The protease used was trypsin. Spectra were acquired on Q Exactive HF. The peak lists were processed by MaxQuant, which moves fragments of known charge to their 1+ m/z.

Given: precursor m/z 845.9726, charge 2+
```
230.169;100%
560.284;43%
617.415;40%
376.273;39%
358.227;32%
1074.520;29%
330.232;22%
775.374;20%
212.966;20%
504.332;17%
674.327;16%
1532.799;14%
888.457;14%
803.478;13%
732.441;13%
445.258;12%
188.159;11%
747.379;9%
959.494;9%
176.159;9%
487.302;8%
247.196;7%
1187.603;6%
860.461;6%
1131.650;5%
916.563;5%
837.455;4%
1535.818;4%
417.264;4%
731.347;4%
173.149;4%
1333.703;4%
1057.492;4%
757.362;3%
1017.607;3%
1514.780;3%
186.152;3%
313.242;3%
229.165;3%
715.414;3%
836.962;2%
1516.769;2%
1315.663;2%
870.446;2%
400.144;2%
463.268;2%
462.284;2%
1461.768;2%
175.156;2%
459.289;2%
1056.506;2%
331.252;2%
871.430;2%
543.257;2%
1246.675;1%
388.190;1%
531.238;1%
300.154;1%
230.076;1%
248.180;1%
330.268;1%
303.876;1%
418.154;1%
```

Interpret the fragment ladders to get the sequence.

The precursor, m/z 845.9726 with charge state 2+, has neutral mass 1689.931 Da.

y fragments, read from the C-terminus, starting with one water and one proton (19.018):
y1 376.273: +357.255 = K(+229.16)
y2 504.332: +128.059 = Q
y3 617.415: +113.083 = L/I
y4 732.441: +115.026 = D
y5 803.478: +71.037 = A
y6 916.563: +113.085 = L/I
y7 1017.607: +101.044 = T
y8 1131.650: +114.043 = N
y9 1246.675: +115.025 = D
y10 1333.703: +87.028 = S
Interval from the last y ion to the full peptide (MH+): 357.23 = Q with the terminal +229.16

b ladder (N-terminus first), start = proton (1.007):
b1 358.227: +357.220 = Q with the terminal +229.16
b2 445.258: +87.031 = S
b3 560.284: +115.026 = D
b4 674.327: +114.043 = N
b5 775.374: +101.047 = T
b6 888.457: +113.083 = L/I
b7 959.494: +71.037 = A
b8 1074.520: +115.026 = D
b9 1187.603: +113.083 = L/I
b10 1315.663: +128.060 = Q
Delta (MH+ - H2O - last b): 357.26 = K(+229.16)

Peptide: (tmt)-QSDNTLADLQK(tmt) | calculated mass: 1689.930 Da. The ladders do not distinguish L from I.

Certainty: 0.99
Fragment assignments:
  230.076 int. DN
  230.169 intact tag
  300.154 int. LAD
  330.232 a_1
  358.227 b_1
  376.273 y_1
  417.264 a_2
  418.154 int. SDNT
  445.258 b_2
  487.302 y_2-NH3
  504.332 y_2
  543.257 b_3-NH3
  560.284 b_3
  617.415 y_3
  674.327 b_4
  715.414 y_4-NH3
  732.441 y_4
  747.379 a_5
  757.362 b_5-H2O
  775.374 b_5
  803.478 y_5
  836.962 precursor-H2O++
  837.455 precursor-NH3++
  860.461 a_6
  870.446 b_6-H2O
  871.430 b_6-NH3
  888.457 b_6
  916.563 y_6
  959.494 b_7
  1017.607 y_7
  1056.506 b_8-H2O
  1057.492 b_8-NH3
  1074.520 b_8
  1131.650 y_8
  1187.603 b_9
  1246.675 y_9
  1315.663 b_10
  1333.703 y_10